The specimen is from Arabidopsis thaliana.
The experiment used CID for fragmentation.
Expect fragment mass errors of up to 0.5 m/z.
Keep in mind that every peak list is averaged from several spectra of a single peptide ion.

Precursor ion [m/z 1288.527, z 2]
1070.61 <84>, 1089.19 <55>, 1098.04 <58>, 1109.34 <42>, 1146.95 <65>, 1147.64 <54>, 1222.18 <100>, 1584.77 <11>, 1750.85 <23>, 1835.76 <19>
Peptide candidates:
1. (me2)-LAAPSS(ph)PFDDDS(ph)DDVDEQPLVR | 0.40
2. (me2)-LAAPS(ph)S(ph)PFDDDSDDVDEQPLVR | 0.10
3. (me2)-LAAPS(ph)SPFDDDS(ph)DDVDEQPLVR | 0.05
The fragments leave the site open.
Assigned peaks for the first candidate: 1070.61: y9; 1146.95: y19++; 1098.04: y19-H3PO4++; 1109.34: b10; 1835.76: b16